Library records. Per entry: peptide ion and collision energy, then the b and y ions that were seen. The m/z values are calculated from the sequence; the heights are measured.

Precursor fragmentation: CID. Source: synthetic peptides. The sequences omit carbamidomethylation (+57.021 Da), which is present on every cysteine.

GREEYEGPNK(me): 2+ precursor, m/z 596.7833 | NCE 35
	214.130=3% b2
	275.171=1% y2
	343.172=4% b3
	372.224=5% y3
	411.175=2% b7 2+
	429.246=97% y4
	459.701=2% b8 2+
	472.215=19% b4
	558.288=8% y5
	568.273=4% y9 2+
	635.278=9% b5
	721.352=22% y6
	764.321=100% b6
	821.342=17% b7
	850.394=8% y7
	918.395=2% b8
	979.437=14% y8
	1032.438=17% b9

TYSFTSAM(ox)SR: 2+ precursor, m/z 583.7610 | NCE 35
	175.119=2% y1
	262.151=11% y2
	284.131=1% y5 2+
	334.655=5% y6 2+
	352.150=20% b3
	408.189=4% y7 2+
	409.186=21% y3
	451.705=2% y8 2+
	480.223=70% y4
	499.219=32% b4
	533.237=3% y9 2+
	567.255=78% y5
	600.266=13% b5
	668.303=100% y6
	687.298=9% b6
	758.336=5% b7
	815.372=74% y7
	905.371=7% b8
	992.403=3% b9

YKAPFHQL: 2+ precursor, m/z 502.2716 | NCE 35
	260.160=2% y2
	292.166=48% b2
	363.203=24% b3
	372.695=2% b6 2+
	397.219=8% y3
	420.740=10% y7 2+
	436.724=23% b7 2+
	544.288=2% y4
	607.324=2% b5
	641.341=57% y5
	712.378=100% y6
	744.383=10% b6
	840.473=1% y7
	872.441=1% b7

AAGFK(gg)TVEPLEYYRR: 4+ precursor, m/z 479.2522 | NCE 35
	143.081=2% b2
	295.158=2% b5 2+
	329.177=2% y4 2+
	332.847=12% y7 3+
	345.682=2% b6 2+
	347.171=3% b4
	375.861=1% y8 3+
	393.698=2% y5 2+
	395.216=10% b7 2+
	408.884=4% y9 3+
	442.566=4% y10 3+
	459.738=23% b8 2+
	498.767=50% y7 2+
	508.264=1% b9 2+
	523.279=8% y11 3+
	563.288=50% y8 2+
	572.302=4% y12 3+
	589.309=4% b5
	591.309=100% y13 3+
	612.822=9% y9 2+
	614.988=5% y14 3+
	663.346=8% y10 2+
	690.357=3% b6
	789.425=2% b7
	918.468=1% b8

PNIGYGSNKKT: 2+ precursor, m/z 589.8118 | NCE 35
	212.103=19% b2
	248.160=4% y2
	325.187=11% b3
	376.255=2% y3
	382.208=3% b4
	484.264=6% y9 2+
	490.298=2% y4
	530.283=100% b10 2+
	541.285=12% y10 2+
	545.272=9% b5
	577.330=3% y5
	634.352=10% y6
	797.415=7% y7
	803.368=3% b8
	854.437=27% y8
	931.463=19% b9
	967.521=14% y9
	1081.564=2% y10

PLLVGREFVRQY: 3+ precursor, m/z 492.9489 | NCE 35
	182.081=2% y1
	211.144=11% b2
	324.228=4% b3
	423.297=2% b4
	456.769=1% b8 2+
	527.775=12% y8 2+
	577.309=24% y9 2+
	584.353=1% b10 2+
	633.851=100% y10 2+
	636.419=2% b6
	648.383=7% b11 2+
	690.393=50% y11 2+

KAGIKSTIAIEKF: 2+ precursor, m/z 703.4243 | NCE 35
	294.181=17% y2
	370.245=9% b4
	400.255=2% b8 2+
	423.224=14% y3
	435.774=1% b9 2+
	492.316=4% b10 2+
	498.340=12% b5
	518.805=1% y9 2+
	536.308=7% y4
	556.837=21% b11 2+
	575.348=1% y10 2+
	585.372=2% b6
	603.858=10% y11 2+
	607.345=12% y5
	620.885=100% b12 2+
	639.377=46% y12 2+
	686.420=12% b7
	720.429=3% y6
	799.504=19% b8
	821.477=3% y7
	870.541=29% b9
	908.509=17% y8
	983.625=82% b10
	1036.604=17% y9
	1112.667=91% b11
	1149.688=2% y10
	1206.709=5% y11
	1277.746=4% y12

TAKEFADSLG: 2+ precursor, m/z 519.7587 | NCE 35
	173.092=11% b2
	189.123=8% y2
	276.155=7% y3
	301.187=6% b3
	382.185=6% b7 2+
	391.182=11% y4
	425.701=21% b8 2+
	430.230=6% b4
	433.716=6% y8 2+
	462.219=15% y5
	469.235=32% y9 2+
	482.243=100% b9 2+
	577.298=21% b5
	609.288=4% y6
	648.335=27% b6
	738.330=4% y7
	763.362=30% b7
	850.394=54% b8
	866.425=18% y8

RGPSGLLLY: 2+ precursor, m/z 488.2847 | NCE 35
	182.081=36% y1
	295.165=42% y2
	341.206=13% b7 2+
	398.215=100% b4
	408.249=6% y3
	568.320=11% b6
	681.404=83% b7
	794.488=85% b8

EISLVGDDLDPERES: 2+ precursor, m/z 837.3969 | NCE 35
	330.166=2% b3
	391.194=6% y3
	443.250=4% b4
	520.236=2% y4
	542.318=14% b5
	599.340=5% b6
	616.276=6% y11 2+
	617.289=100% y5
	672.818=4% y12 2+
	714.367=5% b7
	716.334=19% y13 2+
	720.354=6% b13 2+
	732.316=31% y6
	784.876=27% b14 2+
	845.400=4% y7
	942.478=11% b9
	960.427=11% y8
	1057.505=45% b10
	1075.454=12% y9
	1132.475=95% y10
	1231.544=24% y11
	1283.600=4% b12
	1344.628=5% y12
	1431.660=7% y13
	1439.701=7% b13

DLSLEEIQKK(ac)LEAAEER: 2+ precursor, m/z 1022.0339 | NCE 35
	304.162=7% y2
	429.234=1% b4
	433.204=7% y3
	504.241=13% y4
	558.277=6% b5
	575.278=40% y5
	613.835=3% b10 2+
	622.336=2% y10 2+
	670.377=3% b11 2+
	678.878=5% y11 2+
	687.320=18% b6
	704.321=36% y6
	734.898=9% b12 2+
	743.399=14% y12 2+
	770.417=2% b13 2+
	800.404=14% b7
	807.920=11% y13 2+
	817.405=66% y7
	864.462=16% y14 2+
	870.457=1% b15 2+
	907.978=47% y15 2+
	928.462=5% b8
	934.978=1% b16 2+
	964.520=84% y16 2+
	987.511=100% y8
	1056.557=3% b9
	1115.605=72% y9
	1226.663=46% b10
	1243.664=76% y10
	1339.747=16% b11
	1356.748=44% y11
	1468.789=20% b12
	1485.791=27% y12
	1539.826=6% b13
	1610.864=4% b14
	1614.833=14% y13
	1727.917=3% y14
	1739.906=7% b15
	1868.949=6% b16

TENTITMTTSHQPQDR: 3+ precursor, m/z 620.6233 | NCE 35
	231.098=7% b2
	345.140=1% b3
	446.188=3% b4
	484.731=2% y8 2+
	515.257=3% y4
	535.255=3% y9 2+
	559.272=3% b5
	600.775=7% y10 2+
	609.277=2% b11 2+
	643.316=2% y5
	651.299=40% y11 2+
	707.841=18% y12 2+
	758.365=9% y13 2+
	815.386=100% y14 2+
	879.907=2% y15 2+
	968.454=1% y8

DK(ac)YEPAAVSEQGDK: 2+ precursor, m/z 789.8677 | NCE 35
	286.140=15% b2
	319.161=2% y3
	447.220=2% y4
	449.203=26% b3
	576.262=2% y5
	578.246=33% b4
	663.294=36% y6
	732.354=3% y13 2+
	746.336=5% b6
	762.363=13% y7
	817.373=9% b7
	833.400=8% y8
	904.437=1% y9
	916.441=30% b8
	1001.490=100% y10
	1003.473=3% b9
	1130.532=31% y11
	1132.516=2% b10
	1260.574=3% b11
	1293.596=28% y12
	1432.623=1% b13